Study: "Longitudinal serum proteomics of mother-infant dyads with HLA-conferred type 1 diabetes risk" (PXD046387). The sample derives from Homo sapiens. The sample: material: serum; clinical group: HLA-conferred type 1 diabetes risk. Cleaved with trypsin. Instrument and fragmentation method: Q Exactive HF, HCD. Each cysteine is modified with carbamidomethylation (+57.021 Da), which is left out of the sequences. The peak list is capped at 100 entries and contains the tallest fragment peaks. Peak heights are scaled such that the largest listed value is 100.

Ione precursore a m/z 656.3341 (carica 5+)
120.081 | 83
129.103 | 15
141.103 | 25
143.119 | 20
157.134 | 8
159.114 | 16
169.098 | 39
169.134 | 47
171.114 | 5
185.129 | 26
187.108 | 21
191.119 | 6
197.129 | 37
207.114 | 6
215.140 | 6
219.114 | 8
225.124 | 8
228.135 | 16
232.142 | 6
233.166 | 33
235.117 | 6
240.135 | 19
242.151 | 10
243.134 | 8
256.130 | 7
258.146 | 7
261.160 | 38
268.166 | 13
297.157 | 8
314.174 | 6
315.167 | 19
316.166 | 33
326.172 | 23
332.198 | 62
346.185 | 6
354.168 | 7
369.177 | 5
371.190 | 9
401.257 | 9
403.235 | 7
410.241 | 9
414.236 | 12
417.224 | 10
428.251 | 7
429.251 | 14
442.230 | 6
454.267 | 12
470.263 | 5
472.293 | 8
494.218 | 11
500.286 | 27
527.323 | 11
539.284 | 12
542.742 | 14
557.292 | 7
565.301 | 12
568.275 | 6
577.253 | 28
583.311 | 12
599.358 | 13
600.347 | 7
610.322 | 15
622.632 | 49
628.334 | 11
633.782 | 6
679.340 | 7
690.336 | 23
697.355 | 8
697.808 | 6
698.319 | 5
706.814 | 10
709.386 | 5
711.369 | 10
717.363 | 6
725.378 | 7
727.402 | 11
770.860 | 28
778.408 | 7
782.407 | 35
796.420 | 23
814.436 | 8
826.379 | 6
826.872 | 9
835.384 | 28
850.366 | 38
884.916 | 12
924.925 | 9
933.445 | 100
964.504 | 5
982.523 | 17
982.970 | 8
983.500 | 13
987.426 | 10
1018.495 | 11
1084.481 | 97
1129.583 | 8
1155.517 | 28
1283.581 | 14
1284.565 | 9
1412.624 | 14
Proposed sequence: VSVQLEASPAFLAVPVEKEQAPHCICANGR (99%)
Modifications: only the fixed ones | Formula: C142H229N41O44S2 | Precursor error: -1.3 ppm | Explained intensity: 85% | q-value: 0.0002 | Protein: Alpha-2-macroglobulin (A2M, P01023) | Position in protein: 824-853 | Species: Homo sapiens | Measured neutral mass: 3276.634 Da | Order not fixed by the main ion series: V1-S2, V3-Q4, E6-A7, P9-A10, G29-R30
Fragment ions: 120.08 = F immonium | 143.12 = int. AV-CO | 157.13 = int. LA-CO | 159.11 = a2 | 169.10 = b2-H2O | 169.13 = int. VP-CO | 171.11 = int. AV | 185.13 = int. LA | 187.11 = b2 | 191.12 = int. AF-CO | 197.13 = int. VP | 215.14 = int. LE-CO | 219.11 = int. AF | 225.12 = int. LE-H2O | 228.14 = int. VQ | 232.14 = y2 | 233.17 = int. FL-CO | 240.14 = int. EK-H2O | 242.15 = int. QL | 243.13 = int. LE | 256.13 = int. ASP | 258.15 = int. EK | 261.16 = int. FL | 268.17 = b3-H2O | 297.16 = int. QAP | 314.17 = int. LEA | 315.17 = int. SVQ | 316.17 = int. PAF | 326.17 = int. PVE | 332.20 = int. AFL | 346.19 = y3 | 403.24 = int. AFLA | 414.24 = b4 | 417.22 = y4 | 428.25 = int. SVQL | 429.25 = int. PAFL | 442.23 = int. QLEA | 454.27 = int. PVEK | 470.26 = int. VQLE | 494.22 = y8^2 | 500.29 = int. PAFLA | 527.32 = b5 | 542.74 = y9^2 | 577.25 = y5 | 583.31 = int. PVEKE | 599.36 = int. PAFLAV | 622.63 = y16^3 | 633.78 = y11-NH3^2 | 679.34 = y18^3 | 690.34 = y6 | 697.81 = y12-H2O^2 | 706.81 = y12^2 | 709.39 = b7-H2O | 711.37 = int. PVEKEQ | 727.40 = b7 | 770.86 = y13^2 | 796.42 = b8-H2O | 814.44 = b8 | 826.38 = y14-H2O^2 | 826.87 = y14-NH3^2 | 835.38 = y14^2 | 850.37 = y7 | 884.92 = y15^2 | 924.93 = y16-NH3^2 | 933.45 = y16^2 | 964.50 = b10-H2O | 982.52 = b10 | 982.97 = y17^2 | 987.43 = y8 | 1018.50 = y18^2 | 1084.48 = y9 | 1129.58 = b11 | 1155.52 = y10 | 1283.58 = y11 | 1412.62 = y12